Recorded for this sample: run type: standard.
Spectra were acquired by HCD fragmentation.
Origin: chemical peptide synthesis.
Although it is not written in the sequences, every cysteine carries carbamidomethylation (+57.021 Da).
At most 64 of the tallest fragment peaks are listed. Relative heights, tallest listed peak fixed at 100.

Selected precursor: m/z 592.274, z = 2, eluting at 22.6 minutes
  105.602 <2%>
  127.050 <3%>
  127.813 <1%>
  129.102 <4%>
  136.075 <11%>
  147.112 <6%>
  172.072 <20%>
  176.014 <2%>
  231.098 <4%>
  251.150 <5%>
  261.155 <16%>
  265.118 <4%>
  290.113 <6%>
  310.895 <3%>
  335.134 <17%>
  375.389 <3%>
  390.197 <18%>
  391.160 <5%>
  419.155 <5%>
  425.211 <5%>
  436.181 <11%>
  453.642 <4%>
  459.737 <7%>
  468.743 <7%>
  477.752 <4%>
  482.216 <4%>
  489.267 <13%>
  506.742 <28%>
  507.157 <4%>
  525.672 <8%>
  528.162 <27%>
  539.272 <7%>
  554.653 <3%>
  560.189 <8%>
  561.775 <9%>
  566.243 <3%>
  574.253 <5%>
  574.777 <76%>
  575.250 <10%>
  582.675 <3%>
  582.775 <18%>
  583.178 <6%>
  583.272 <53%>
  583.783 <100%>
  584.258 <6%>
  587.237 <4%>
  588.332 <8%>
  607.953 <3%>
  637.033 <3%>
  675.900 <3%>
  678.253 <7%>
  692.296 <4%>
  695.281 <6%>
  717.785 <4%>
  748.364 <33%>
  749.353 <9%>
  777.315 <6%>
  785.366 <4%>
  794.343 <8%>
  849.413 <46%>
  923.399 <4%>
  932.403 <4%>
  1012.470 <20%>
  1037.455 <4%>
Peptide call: GNYTCVVENK
Match confidence: high, 99%
Also possible: none in contention
Mods: only the fixed ones | Molecular formula: C49H78N14O18S | Monoisotopic mass: 1182.5339 Da | Matched intensity: 47% | Bonds covered: 8 of 9 | Order taken from the database: G1-N2
Identified fragments: 147.112 [y1] | 261.155 [y2] | 390.197 [y3] | 489.267 [y4] | 588.332 [y5] | 748.364 [y6] | 849.413 [y7] | 425.211 [y7++] | 1012.470 [y8] | 506.742 [y8++] | 172.072 [b2] | 335.134 [b3] | 436.181 [b4] | 695.281 [b6] | 794.343 [b7] | 923.399 [b8] | 129.102 [y1-H2O] | 419.155 [b4-NH3] | 678.253 [b6-NH3] | 777.315 [b7-NH3] | 583.272 [p-H2O++] | 265.118 [YT internal] | 136.075 [Imm-Y]